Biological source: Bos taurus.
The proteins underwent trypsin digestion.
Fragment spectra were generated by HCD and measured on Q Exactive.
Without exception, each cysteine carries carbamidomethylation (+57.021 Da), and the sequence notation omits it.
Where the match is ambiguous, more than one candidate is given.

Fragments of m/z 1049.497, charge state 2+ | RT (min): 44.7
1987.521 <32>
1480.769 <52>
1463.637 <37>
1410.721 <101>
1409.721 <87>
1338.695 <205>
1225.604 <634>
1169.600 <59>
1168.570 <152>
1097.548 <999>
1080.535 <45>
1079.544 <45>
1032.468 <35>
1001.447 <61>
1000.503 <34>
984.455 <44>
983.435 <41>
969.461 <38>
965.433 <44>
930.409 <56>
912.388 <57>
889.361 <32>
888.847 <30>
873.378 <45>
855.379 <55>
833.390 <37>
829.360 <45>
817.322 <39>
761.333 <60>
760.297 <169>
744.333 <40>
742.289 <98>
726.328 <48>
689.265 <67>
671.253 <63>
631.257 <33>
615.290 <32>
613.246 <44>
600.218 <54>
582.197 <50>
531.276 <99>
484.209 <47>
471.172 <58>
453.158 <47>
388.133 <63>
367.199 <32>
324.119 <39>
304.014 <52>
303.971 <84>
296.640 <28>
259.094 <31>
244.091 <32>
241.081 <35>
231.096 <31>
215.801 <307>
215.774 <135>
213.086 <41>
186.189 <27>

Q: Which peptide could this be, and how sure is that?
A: EEETEAAIGAPPAATEGPETK (very high)

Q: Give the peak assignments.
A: 531.276 (y5); 1000.503 (y10); 1097.548 (y11); 1168.570 (y12); 1225.604 (y13); 1338.695 (y14); 1409.721 (y15); 1480.769 (y16); 259.094 (b2); 388.133 (b3); 689.265 (b6); 760.297 (b7); 873.378 (b8); 930.409 (b9); 1001.447 (b10); 744.333 (y7-NH3); 1079.544 (y11-H2O); 1080.535 (y11-NH3); 241.081 (b2-H2O); 471.172 (b4-H2O); 600.218 (b5-H2O); 671.253 (b6-H2O); 742.289 (b7-H2O); 855.379 (b8-H2O); 912.388 (b9-H2O); 983.435 (b10-H2O); 231.096 (a2); 1410.721 (y15 M+1)

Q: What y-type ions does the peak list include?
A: y5, y10, y11, y12, y13, y14, y15 and y16.

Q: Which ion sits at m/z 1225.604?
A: What appears at m/z 1225.604 is y13, namely the last 13 residues (GAPPAATEGPETK), charge 1+.

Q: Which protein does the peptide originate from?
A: Transcription intermediary factor 1-beta (TRIM28, E1BJG5), residues 558 to 578.